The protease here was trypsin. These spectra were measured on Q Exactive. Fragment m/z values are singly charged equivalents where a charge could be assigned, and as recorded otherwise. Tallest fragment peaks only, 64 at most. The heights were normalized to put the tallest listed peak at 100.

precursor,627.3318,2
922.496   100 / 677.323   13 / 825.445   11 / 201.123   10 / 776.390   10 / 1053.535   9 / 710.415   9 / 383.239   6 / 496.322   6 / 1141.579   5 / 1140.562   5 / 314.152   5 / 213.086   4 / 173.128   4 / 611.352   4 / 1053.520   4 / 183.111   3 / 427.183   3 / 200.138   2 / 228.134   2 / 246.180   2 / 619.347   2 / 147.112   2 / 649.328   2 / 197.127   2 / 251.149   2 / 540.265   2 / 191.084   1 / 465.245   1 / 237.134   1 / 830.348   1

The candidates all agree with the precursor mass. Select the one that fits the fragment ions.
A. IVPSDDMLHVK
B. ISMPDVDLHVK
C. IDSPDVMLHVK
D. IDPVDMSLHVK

B, ISMPDVDLHVK. Tally of matched b and y ions: 5 for A, 11 for B, 5 for C and 6 for D.

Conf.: 99%
Peak annotations:
y1	147.112
a2	173.128
b2-H2O	183.111
b2	201.123
int. PD	213.086
int. HV	237.134
y2	246.180
int. LH	251.149
b3-H2O	314.152
y3	383.239
int. PDVD	427.183
int. VDLH	465.245
y4	496.322
int. PDVDL	540.265
y5	611.352
int. PDVDLH	677.323
y6	710.415
y7	825.445
y8	922.496
y9	1053.535
y10	1140.562